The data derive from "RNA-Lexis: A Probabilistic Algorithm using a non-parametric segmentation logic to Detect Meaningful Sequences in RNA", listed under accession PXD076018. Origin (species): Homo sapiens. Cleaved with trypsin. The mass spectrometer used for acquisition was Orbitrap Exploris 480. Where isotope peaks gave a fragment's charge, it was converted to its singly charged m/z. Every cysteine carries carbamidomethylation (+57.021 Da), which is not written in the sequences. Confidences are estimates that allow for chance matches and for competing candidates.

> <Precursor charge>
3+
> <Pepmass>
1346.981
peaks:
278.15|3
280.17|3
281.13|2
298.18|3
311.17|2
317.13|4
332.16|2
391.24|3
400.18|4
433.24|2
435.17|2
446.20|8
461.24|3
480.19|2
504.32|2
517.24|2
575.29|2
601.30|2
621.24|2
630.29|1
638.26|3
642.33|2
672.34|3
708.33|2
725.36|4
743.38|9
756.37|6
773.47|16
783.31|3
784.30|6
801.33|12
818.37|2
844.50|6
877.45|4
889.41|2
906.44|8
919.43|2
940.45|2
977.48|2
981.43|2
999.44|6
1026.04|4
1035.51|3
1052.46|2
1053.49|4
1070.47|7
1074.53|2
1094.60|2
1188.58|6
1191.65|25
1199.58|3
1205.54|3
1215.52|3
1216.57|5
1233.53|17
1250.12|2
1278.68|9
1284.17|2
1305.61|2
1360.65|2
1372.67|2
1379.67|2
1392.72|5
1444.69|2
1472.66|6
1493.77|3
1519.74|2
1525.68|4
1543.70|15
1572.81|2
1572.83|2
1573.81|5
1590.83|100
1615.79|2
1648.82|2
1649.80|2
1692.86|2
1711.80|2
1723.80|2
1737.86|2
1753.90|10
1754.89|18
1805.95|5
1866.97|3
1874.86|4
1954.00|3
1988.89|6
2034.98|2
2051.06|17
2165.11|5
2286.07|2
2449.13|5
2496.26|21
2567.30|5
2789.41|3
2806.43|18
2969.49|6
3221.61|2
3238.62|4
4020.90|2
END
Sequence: NMAYTGYPTAYPAAAPAYNPSLYPTNSPSYAPATLLMK (99%)
Calculated monoisotopic mass: 4037.9220 Da
Measured neutral mass: 4037.921 Da
Residues the ladder does not order: N1-A3, T5-G6, P8-A10, P12-A14, P16-A17, S29-Y30, P32-T34, M37-K38
Interpreted peaks: 1590.83 [y15], 1191.65 [y11], 2496.26 [y23], 2806.43 [y27], 2051.06 [y19], 1233.53 [b11], 773.47 [y7], 1543.70 [b15], 801.33 [b7], 1753.90 [y16], 1278.68 [y12], 446.20 [int. PAYN], 1070.47 [b10], 1472.66 [b14], 2969.49 [y28], 1988.89 [b19], 784.30 [b7-NH3], 844.50 [y8], 2567.30 [y24], 1392.72 [y13], 2449.13 [b23], 1573.81 [y15-NH3], 2165.11 [y20], 877.45 [y16++], 317.13 [b3], 3238.62 [y31], 400.18 [int. PTNS], 1874.86 [b18], 1026.04 [y19++], 1525.68 [b15-H2O], 391.24 [y3], 280.17 [int. PSL-H2O], 783.31 [b7-H2O], 1493.77 [y14], 278.15 [y2], 1866.97 [y17], 298.18 [int. PSL], 638.26 [b6], 461.24 [int. PSLY], 1215.52 [b11-H2O], 1954.00 [y18], 2789.41 [y27-NH3], 1205.54 [a11], 311.17 [int. PAAA], 621.24 [b6-NH3], 3221.61 [y31-NH3], 1572.81 [y15-H2O], 1074.53 [y20-NH3++], 332.16 [int. AYP], 2286.07 [b22], 1052.46 [b10-H2O], 480.19 [b4], 1711.80 [b17], 504.32 [y4], 981.43 [b9-H2O], 601.30 [int. PTAYPA], 1094.60 [y10], 630.29 [int. PAYNPS]